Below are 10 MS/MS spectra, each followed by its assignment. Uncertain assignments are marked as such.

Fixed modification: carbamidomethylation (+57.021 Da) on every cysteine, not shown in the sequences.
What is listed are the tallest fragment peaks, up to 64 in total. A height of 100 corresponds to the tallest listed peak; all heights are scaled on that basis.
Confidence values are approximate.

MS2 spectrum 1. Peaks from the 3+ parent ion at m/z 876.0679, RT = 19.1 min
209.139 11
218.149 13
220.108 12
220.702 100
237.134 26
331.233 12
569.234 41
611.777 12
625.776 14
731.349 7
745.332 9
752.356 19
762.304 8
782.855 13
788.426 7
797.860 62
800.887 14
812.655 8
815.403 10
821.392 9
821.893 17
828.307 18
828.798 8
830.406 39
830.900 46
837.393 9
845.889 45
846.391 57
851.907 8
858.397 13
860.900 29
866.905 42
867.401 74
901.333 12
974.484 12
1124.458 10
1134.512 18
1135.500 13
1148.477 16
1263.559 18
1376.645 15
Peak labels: {"b9^2+": 569.234, "b2": 237.134, "y10": 1134.512, "y11": 1263.559, "b19^2+": 1148.477, "y12": 1376.645, "b10^2+": 625.776, "y2": 218.149, "y9": 974.484, "y3": 331.233, "a2": 209.139, "y19^2+": 1124.458, "y7": 788.426}
Candidates, best first:
1) VHK[Methyl]ECCHGDLLECADDRADLAK - 25%
2) VHKECCHGD[Methyl]LLECADDRADLAK - 5%
3) VHKE[Methyl]CCHGDLLECADDRADLAK - 5%
The site of the modification is ambiguous.
Observed mass: 2625.182 Da

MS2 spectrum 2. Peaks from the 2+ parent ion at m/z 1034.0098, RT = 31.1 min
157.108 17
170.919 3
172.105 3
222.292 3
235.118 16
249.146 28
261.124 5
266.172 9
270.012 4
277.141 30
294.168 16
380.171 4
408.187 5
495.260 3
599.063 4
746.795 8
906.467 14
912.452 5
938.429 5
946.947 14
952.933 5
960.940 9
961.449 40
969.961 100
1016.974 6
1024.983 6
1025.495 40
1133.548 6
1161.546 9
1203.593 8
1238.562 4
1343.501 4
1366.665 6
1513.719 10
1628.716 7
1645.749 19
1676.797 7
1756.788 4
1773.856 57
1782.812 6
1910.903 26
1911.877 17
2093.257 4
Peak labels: no assignments
Candidates, best first: unknown
Observed mass: 2066.005 Da

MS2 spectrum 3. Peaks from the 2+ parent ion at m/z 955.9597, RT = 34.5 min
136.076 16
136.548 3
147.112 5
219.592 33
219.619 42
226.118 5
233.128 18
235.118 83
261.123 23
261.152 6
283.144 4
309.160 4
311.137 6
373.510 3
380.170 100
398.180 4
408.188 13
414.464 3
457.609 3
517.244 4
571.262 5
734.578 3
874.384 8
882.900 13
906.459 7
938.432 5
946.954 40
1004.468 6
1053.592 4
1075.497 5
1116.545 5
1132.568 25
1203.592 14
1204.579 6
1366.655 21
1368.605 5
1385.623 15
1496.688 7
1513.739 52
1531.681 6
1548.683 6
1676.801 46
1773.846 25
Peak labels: no assignments
Candidates, best first: unidentified
Observed mass: 1909.905 Da

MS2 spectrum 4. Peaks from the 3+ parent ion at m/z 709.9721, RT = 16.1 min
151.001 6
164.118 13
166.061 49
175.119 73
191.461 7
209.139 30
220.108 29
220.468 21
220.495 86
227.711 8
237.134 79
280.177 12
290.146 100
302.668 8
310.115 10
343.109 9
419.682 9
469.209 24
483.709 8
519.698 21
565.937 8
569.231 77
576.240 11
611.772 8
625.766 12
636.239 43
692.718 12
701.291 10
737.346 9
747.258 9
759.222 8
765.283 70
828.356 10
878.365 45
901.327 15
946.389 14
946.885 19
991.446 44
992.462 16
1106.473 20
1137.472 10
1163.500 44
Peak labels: {"y2": 290.146, "b2": 237.134, "b9^2+": 569.231, "y1": 175.119, "y6": 765.283, "y7": 878.365, "y10": 1163.500, "y8": 991.446, "y5": 636.239, "a2": 209.139, "y9": 1106.473, "y15^2+ 13C": 946.885, "y15^2+": 946.389, "int HK[Methyl]": 280.177, "b10^2+": 625.766, "b6": 828.356, "int HGD": 310.115}
Candidates, best first:
1) VHK[Methyl]ECCHGDLLECADDR - 60%
2) VHKE[Methyl]CCHGDLLECADDR - 25%
The site of the modification is ambiguous.
Observed mass: 2126.894 Da

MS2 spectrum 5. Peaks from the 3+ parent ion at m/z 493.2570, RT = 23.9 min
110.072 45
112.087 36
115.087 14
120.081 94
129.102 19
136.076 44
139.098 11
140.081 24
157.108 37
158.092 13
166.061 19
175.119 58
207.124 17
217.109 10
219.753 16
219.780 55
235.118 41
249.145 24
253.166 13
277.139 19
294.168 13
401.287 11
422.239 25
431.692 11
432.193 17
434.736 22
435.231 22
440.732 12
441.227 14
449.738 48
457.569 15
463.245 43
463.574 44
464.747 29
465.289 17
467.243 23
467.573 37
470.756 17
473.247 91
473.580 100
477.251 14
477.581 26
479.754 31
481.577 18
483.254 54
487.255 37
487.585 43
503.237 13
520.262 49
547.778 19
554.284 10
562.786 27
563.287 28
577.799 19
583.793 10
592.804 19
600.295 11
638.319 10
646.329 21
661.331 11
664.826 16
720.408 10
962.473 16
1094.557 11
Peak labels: no assignments
Candidates, best first: not identified
Observed mass: 1476.749 Da

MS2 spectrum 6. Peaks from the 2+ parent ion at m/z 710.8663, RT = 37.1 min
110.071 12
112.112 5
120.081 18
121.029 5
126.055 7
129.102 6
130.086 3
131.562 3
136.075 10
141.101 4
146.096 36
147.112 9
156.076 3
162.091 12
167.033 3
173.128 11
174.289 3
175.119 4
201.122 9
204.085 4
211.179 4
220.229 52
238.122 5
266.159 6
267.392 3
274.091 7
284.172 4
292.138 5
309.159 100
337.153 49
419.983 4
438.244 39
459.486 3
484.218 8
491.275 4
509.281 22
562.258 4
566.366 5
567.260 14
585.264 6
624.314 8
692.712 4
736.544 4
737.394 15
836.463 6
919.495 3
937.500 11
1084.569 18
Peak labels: {"a2": 309.159, "b2": 337.153, "y4": 438.244, "y5": 509.281, "y10": 1084.569, "immonium F": 120.081, "y7": 737.394, "b4-H2O": 567.260, "immonium H": 110.071, "a1": 162.091, "int TV-CO": 173.128, "y9": 937.500, "immonium Y": 136.075, "int TV": 201.122, "y1": 147.112, "y6": 624.314, "b3": 484.218, "y2-H2O": 266.159, "y1-H2O": 129.102, "y8": 836.463, "b4": 585.264, "int PGH": 292.138, "y2": 284.172, "y9-H2O": 919.495, "y1-NH3": 130.086}
Candidates, best first:
1) [Delta:H(2)C(2)]-YFFTVIDAPGHK - 85%
Mass error: -0.4 ppm; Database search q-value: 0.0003; Observed mass: 1419.718 Da

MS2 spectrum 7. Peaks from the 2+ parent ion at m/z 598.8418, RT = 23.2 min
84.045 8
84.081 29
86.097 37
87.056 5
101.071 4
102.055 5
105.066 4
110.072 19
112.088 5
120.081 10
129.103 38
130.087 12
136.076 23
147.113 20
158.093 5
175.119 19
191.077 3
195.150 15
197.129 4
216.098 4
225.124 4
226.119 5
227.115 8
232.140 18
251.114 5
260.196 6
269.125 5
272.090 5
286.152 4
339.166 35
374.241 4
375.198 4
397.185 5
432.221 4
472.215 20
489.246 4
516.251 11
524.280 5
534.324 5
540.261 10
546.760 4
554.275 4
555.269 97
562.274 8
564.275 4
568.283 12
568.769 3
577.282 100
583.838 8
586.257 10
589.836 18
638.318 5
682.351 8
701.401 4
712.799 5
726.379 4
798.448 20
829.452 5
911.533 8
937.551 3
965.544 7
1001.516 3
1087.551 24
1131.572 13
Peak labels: {"immonium L/I": 86.097, "y8": 798.448, "y1": 175.119, "y2": 232.140, "prec-H2O^2+": 589.836, "immonium E-H2O": 84.045, "y9": 911.533, "b9": 965.544, "y10^2+": 534.324, "immonium R-NH3": 112.088, "b2-NH3": 269.125, "a1": 102.055, "y1-NH3": 158.093, "y4": 432.221, "b2": 286.152, "y7": 701.401, "a9": 937.551}
Candidates, best first:
1) [Acetyl]-SRLPGIVAEGR - 80%
Observed mass: 1195.669 Da

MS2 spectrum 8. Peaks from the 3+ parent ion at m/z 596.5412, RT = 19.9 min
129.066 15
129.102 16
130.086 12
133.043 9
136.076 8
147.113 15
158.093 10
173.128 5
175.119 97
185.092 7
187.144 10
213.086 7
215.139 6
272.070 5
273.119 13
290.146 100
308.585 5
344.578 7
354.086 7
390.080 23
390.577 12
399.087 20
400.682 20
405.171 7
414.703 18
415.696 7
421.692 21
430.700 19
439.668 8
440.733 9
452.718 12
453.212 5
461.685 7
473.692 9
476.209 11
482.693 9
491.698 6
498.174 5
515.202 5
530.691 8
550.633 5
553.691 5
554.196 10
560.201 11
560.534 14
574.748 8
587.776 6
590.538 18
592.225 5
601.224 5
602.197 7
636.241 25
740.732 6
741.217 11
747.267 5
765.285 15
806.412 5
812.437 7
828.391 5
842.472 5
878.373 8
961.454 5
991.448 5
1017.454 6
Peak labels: {"y2": 290.146, "y1": 175.119, "y5": 636.241, "b6-H2O^2+": 390.080, "b6^2+": 399.087, "prec-H2O^3+": 590.538, "y6": 765.285, "y2-NH3": 273.119, "y4": 476.209, "y1-NH3": 158.093, "immonium C(cam)": 133.043, "y7": 878.373, "y3": 405.171, "b12-H2O^2+": 740.732, "y6-H2O": 747.267, "b2-H2O": 272.070, "y10^2+": 601.224, "y10-H2O^2+": 592.225, "y8": 991.448}
Candidates, best first:
1) ECCHGDLLECADDR plus a calcium ion in place of two protons (+37.947 Da), site not determined - 90%
Observed mass: 1786.602 Da

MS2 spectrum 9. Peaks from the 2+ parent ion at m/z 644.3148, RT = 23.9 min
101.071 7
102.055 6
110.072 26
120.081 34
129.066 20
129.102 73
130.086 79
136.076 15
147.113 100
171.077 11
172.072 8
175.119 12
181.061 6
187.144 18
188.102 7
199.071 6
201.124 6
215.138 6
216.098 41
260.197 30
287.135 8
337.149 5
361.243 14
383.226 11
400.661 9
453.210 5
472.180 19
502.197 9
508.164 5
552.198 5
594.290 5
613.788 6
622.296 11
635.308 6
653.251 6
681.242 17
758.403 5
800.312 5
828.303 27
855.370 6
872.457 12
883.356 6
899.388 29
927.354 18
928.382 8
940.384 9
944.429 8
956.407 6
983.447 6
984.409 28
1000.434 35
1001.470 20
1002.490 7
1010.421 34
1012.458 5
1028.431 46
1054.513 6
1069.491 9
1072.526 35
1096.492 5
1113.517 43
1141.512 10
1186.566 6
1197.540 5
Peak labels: {"y1": 147.113, "y1-NH3": 130.086, "y1-H2O": 129.102, "b9": 1028.431, "a10": 1113.517, "b2": 216.098, "y9": 1072.526, "a9": 1000.434, "immonium F": 120.081, "b9-H2O": 1010.421, "y2": 260.197, "b7": 828.303, "int TI-CO": 187.144, "b6": 681.242, "y3": 361.243, "b10": 1141.512, "b3": 287.135, "a2": 188.102, "prec-H2O^2+": 635.308, "y10": 1186.566, "immonium E": 102.055, "b2-NH3": 199.071, "a6": 653.251, "int VT": 201.124, "int TI": 215.138, "y9-H2O": 1054.513, "a7": 800.312, "b5": 552.198}
Candidates, best first:
1) TNAENEFVTIK with a sodium ion in place of a proton (+21.982 Da); the site is not settled - 90%
Observed mass: 1286.615 Da

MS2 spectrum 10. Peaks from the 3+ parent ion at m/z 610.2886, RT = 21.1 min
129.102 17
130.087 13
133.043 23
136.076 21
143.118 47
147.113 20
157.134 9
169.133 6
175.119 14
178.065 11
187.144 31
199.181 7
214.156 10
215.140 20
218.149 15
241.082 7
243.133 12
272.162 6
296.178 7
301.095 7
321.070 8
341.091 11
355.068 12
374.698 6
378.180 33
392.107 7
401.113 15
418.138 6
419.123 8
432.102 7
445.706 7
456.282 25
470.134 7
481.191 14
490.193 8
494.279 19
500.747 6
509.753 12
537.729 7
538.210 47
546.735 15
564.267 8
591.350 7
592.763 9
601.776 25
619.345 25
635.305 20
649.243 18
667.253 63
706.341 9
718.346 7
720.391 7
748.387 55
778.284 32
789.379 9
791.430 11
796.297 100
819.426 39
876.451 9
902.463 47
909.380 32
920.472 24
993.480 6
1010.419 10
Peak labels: {"y6": 796.297, "y5": 667.253, "b6": 748.387, "b8-H2O": 902.463, "y4": 538.210, "b7": 819.426, "y3": 378.180, "y7": 909.380, "y6-H2O": 778.284, "int TL-CO": 187.144, "b5": 619.345, "b4": 456.282, "b8": 920.472, "immonium C(cam)": 133.043, "immonium Y": 136.076, "int TL": 215.140, "y1": 147.113, "y5-H2O": 649.243, "y1-H2O": 129.102, "int EEC-H2O": 401.113, "y2": 218.149, "y1-NH3": 130.087, "int LE": 243.133, "a7": 791.430, "y8": 1010.419, "int AK[Methyl]": 214.156, "a2": 157.134, "int EEC": 419.123, "int CC": 321.070, "int K[Methyl]EYE": 564.267, "a5": 591.350, "a6": 720.391, "int CCA": 392.107, "b6^2+": 374.698, "int K[Methyl]E": 272.162}
Candidates, best first:
1) LAK[Methyl]EYEATLEECCAK - 60%
2) LAKE[Methyl]YEATLEECCAK - 25%
The site of the modification is ambiguous.
Observed mass: 1827.844 Da

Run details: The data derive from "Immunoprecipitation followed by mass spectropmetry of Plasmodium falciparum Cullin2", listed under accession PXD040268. Species sampled: Plasmodium falciparum 3D7. Sample details: material: asexual blood-stage parasites (saponin-isolated); extract: anti-HA immunoprecipitate. Proteins were digested with trypsin. Tandem mass spectra were obtained on Q Exactive HF by means of HCD fragmentation.